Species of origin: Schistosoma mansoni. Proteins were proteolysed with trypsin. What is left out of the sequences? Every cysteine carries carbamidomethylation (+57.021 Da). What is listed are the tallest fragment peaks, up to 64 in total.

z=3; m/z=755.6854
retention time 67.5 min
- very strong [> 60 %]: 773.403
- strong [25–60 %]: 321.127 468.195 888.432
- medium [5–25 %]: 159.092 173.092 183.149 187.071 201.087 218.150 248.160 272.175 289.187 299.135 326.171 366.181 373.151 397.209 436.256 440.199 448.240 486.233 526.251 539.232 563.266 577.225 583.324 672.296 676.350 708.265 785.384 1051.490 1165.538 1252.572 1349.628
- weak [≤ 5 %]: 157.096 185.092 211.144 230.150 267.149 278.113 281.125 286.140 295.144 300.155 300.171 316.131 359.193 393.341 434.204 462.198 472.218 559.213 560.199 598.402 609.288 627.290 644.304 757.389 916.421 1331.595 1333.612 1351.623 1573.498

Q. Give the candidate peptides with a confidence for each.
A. {"AEVGEWIMPSNYDPIDAETK": 0.99}

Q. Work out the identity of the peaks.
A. 248.160: y2 | 448.240: y4 | 563.266: y5 | 676.350: y6 | 773.403: y7 | 888.432: y8 | 1051.490: y9 | 526.251: y9 2+ | 1165.538: y10 | 1252.572: y11 | 1349.628: y12 | 201.087: b2 | 300.155: b3 | 672.296: b6 | 785.384: b7 | 916.421: b8 | 230.150: y2-H2O | 359.193: y3-H2O | 173.092: a2 | 644.304: a6 | 757.389: a7 | 157.096: internal VG | 183.149: internal PI-CO | 185.092: internal PS | 187.071: internal GE | 211.144: internal PI | 272.175: internal WI-CO | 278.113: internal NY | 281.125: internal PSN-H2O | 286.140: internal EVG | 299.135: internal PSN | 300.171: internal WI | 316.131: internal EW | 326.171: internal DPI | 373.151: internal GEW | 397.209: internal PIDA | 462.198: internal PSNY | 472.218: internal VGEW | 486.233: internal GEWI | 577.225: internal PSNYD | 159.092: imm(W)

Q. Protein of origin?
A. Reticulocalbin-3 (A0A3Q0KPD3), residues 259 to 278.

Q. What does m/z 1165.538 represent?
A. The signal at m/z 1165.538 corresponds to y10, namely the last 10 residues (NYDPIDAETK), charge 1+.

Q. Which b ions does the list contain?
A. b2, b3, b6, b7 and b8.